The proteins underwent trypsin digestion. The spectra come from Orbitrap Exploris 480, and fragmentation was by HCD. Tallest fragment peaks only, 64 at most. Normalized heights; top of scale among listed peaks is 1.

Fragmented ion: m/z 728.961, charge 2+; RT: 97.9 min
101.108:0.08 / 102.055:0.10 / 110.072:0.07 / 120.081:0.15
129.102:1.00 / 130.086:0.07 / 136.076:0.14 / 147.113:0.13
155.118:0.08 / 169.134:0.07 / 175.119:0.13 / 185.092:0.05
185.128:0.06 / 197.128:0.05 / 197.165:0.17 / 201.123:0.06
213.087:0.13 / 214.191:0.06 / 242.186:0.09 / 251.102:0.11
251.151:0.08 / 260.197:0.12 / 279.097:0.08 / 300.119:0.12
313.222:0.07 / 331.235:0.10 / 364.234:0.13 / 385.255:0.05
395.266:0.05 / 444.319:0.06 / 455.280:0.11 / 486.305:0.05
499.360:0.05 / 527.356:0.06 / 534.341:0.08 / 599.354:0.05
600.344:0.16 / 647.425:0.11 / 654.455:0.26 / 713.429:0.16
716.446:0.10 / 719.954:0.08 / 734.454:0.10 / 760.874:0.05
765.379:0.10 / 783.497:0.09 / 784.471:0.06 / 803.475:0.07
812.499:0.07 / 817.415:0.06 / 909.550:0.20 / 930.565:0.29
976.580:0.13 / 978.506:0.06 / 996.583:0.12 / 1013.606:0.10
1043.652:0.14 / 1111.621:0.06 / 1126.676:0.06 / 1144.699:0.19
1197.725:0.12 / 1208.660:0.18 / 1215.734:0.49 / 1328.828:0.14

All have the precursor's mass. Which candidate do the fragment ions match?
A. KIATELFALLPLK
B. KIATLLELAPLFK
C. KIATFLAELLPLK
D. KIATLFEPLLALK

D, which is KIATLFEPLLALK.

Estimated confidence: 0.99
What each peak is: 101.108 [a1]; 102.055 [imm. E]; 120.081 [imm. F]; 129.102 [y1-H2O]; 130.086 [y1-NH3]; 147.113 [y1]; 185.128 [IA internal]; 214.191 [a2]; 242.186 [b2]; 260.197 [y2]; 313.222 [b3]; 331.235 [y3]; 395.266 [PLLA internal]; 444.319 [y4]; 499.360 [a5]; 527.356 [b5]; 654.455 [y6]; 719.954 [prec-H2O^2]; 783.497 [y7]; 803.475 [b7]; 930.565 [y8]; 996.583 [b9-NH3]; 1013.606 [b9]; 1043.652 [y9]; 1126.676 [b10]; 1144.699 [y10]; 1197.725 [b11]; 1215.734 [y11]; 1328.828 [y12]
Likely interfering peptide: LHLLGISLEPDSPVLNTPLR, charge 3, m/z 728.75; its peaks: 175.119 [y1]; 251.151 [b2]; 364.234 [b3]; 385.255 [y3]; 486.305 [y4]; 534.341 [b5]; 600.344 [y5]; 647.425 [b6]; 713.429 [y6]; 734.454 [b7]; 812.499 [y7]; 909.550 [y8]; 976.580 [b9]; 1208.660 [y11]